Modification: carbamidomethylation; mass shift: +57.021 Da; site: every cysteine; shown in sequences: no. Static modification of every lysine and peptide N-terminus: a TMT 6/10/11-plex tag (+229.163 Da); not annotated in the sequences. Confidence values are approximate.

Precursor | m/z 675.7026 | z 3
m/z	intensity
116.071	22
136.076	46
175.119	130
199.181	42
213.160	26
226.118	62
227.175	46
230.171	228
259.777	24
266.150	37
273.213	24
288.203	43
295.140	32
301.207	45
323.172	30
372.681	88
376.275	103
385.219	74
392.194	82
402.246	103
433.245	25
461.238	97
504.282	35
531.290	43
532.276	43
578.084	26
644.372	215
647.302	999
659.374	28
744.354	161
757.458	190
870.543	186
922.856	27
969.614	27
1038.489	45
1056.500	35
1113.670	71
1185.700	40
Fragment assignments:
- y(1), 175.119
- y(2), 288.203
- y(3), 402.246
- y(4), 531.290
- y(4)++, 266.150
- y(5), 644.372
- y(6), 757.458
- y(7), 870.543
- y(8), 969.614
- y(10), 1113.670
- b(1), 301.207
- b(2), 461.238
- b(3), 532.276
- b(4), 647.302
- b(5), 744.354
- b(9), 1056.500
- y(3)-NH3, 385.219
- b(9)-H2O, 1038.489
- a(1), 273.213
- a(2), 433.245
- a(3), 504.282
- int IL-CO, 199.181
- int VI, 213.160
- int PAG, 226.118
- int IL, 227.175
- int PPAG, 323.172
- cleaved tag, 230.171
Match: ACADPPAGSVILLENLR, 99%
Modified residues: only the fixed ones
Backbone bonds with an ion: 14 of 16
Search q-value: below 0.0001
Measured neutral mass: 2024.086 Da

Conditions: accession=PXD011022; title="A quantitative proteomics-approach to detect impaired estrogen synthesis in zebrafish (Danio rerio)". This one is from Danio rerio. Sample details: material: testis; time: 21 days exposure. Protein digestion was performed with trypsin. Data were collected on Q Exactive.